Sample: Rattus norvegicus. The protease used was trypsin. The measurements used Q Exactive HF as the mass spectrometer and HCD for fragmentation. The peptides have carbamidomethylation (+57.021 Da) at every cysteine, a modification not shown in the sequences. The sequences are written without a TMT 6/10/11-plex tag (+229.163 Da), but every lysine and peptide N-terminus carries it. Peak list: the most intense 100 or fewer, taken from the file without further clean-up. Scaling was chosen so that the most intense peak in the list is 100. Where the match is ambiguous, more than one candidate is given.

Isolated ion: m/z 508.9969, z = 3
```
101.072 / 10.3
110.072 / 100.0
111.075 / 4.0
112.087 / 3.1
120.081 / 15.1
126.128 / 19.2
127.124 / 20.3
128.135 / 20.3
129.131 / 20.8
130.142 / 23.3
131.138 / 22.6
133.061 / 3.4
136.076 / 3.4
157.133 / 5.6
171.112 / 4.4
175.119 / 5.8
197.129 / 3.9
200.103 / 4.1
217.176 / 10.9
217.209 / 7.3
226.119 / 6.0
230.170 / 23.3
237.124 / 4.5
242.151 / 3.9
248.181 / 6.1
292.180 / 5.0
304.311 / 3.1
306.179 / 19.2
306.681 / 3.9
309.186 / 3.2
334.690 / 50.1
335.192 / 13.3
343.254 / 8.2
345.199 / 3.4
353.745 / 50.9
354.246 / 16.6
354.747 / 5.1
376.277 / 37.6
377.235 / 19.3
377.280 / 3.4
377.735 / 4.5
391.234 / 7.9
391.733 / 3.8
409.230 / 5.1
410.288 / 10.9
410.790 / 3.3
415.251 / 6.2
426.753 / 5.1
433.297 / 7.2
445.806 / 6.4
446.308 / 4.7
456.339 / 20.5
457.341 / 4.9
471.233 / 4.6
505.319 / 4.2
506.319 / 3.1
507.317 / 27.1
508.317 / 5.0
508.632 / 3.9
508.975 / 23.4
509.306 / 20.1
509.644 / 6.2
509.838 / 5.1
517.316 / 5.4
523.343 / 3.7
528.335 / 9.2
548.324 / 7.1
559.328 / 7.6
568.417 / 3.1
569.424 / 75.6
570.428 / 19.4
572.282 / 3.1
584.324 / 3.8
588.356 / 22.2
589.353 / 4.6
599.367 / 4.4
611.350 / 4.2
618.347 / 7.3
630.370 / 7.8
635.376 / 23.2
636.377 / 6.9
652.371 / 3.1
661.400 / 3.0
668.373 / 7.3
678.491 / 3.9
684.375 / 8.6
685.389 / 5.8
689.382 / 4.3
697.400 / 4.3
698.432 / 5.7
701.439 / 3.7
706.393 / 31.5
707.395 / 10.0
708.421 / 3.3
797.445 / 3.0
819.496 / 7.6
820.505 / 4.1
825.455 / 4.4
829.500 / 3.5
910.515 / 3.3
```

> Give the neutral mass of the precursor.
The calculation (m/z − 1.00728) × 3 returns 1523.969 Da.

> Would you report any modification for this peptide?
No modifications to list.

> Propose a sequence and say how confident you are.
1. LIIHLAQMK - 99%

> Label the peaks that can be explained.
  376.277 y1+
  507.317 y2+
  635.376 y3+
  819.496 y5+
  343.254 b1+
  456.339 b2+
  569.424 b3+
  353.745 b4++
  410.288 b5++
  445.806 b6++
  618.347 y3-NH3+
  689.382 y4-NH3+
  345.199 y4-NH3++
  200.103 int AQ
  101.072 imm Q
  110.072 imm H
  230.170 tag ion
  126.128 reporter ion
  127.124 reporter ion
  128.135 reporter ion
  129.131 reporter ion
  130.142 reporter ion
  131.138 reporter ion
  111.075 imm H iso1
  354.246 b4++ iso1
  354.747 b4++ iso2
  377.280 y1+ iso1
  410.790 b5++ iso1
  446.308 b6++ iso1
  457.341 b2+ iso1
  508.317 y2+ iso1
  570.428 b3+ iso1
  636.377 y3+ iso1
  820.505 y5+ iso1

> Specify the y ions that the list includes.
y1, y2, y3 and y5.